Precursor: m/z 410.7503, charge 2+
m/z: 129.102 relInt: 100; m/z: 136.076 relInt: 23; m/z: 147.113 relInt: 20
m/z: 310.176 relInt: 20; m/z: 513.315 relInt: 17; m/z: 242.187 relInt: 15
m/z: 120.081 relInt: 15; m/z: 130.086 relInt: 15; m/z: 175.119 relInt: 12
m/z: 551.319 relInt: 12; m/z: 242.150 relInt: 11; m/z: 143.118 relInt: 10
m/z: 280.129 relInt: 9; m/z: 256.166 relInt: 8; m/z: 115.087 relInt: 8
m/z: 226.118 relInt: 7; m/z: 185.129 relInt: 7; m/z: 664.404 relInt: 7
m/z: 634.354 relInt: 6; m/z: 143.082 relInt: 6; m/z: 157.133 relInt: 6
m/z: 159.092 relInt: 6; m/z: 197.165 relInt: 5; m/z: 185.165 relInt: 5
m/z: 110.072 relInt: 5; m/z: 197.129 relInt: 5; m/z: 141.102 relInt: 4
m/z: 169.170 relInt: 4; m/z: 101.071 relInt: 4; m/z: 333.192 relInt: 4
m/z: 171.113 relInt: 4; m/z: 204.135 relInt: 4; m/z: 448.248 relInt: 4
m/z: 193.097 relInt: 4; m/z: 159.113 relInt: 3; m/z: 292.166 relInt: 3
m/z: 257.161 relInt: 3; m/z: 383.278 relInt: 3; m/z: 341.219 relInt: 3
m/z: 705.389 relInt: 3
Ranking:
1. (cam)-VLAAVYK (highly likely)
PTMs: carbamidomethylation on the N-terminus
Theoretical neutral mass: 819.4854 Da
Mass error: +0.7 ppm
Precursor neutral mass: 819.486 Da
Ions assigned: 129.102 -> a_1; 136.076 -> imm Y; 147.113 -> y_1; 310.176 -> y_2; 242.187 -> a_2; 130.086 -> y_1-NH3; 551.319 -> y_5; 242.150 -> int(AAV); 143.118 -> int(AV-CO); 256.166 -> int(LAA); 115.087 -> int(AA-CO); 185.129 -> int(LA); 664.404 -> y_6; 143.082 -> int(AA); 157.133 -> int(LA-CO); 171.113 -> int(AV); 292.166 -> y_2-H2O; 341.219 -> b_3

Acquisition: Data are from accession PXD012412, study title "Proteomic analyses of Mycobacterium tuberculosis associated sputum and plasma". Organisms in this study: Mycobacterium tuberculosis and Homo sapiens. Proteins digested by filter-aided sample preparation (FASP) with trypsin; shotgun LC-MS/MS on an Ultimate 3000 nano-LC coupled to a Q Exactive mass spectrometer, data-dependent acquisition. Recorded for this sample: extract: FASP tryptic digest. The digest was prepared with trypsin. Precursors were fragmented using HCD; instrument: Q Exactive.